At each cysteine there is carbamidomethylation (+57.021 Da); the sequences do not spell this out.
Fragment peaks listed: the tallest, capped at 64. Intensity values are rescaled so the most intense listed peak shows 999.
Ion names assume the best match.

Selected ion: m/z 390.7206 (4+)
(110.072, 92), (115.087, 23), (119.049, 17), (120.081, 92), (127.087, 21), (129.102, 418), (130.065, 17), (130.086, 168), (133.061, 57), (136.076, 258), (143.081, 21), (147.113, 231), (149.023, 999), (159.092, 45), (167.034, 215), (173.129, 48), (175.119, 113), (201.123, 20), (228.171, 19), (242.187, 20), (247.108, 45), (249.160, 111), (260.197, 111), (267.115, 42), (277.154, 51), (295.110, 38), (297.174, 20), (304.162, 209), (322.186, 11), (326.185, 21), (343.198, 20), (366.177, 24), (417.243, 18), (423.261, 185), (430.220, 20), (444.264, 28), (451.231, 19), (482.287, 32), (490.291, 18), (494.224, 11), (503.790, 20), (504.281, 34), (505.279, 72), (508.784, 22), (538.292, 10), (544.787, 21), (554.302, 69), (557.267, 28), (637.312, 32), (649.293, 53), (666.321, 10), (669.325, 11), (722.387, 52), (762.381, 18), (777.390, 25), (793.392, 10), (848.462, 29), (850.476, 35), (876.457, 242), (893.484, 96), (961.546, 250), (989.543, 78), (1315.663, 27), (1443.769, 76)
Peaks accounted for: nothing assigned
Call: not identified
Neutral mass: 1558.853 Da

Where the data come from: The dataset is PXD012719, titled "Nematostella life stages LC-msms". Source species: Nematostella vectensis. Protease for the digest: trypsin. Measurements were performed with Q Exactive as the instrument. Multiply charged fragments may be listed at their singly charged m/z, since the data were charge-deconvoluted.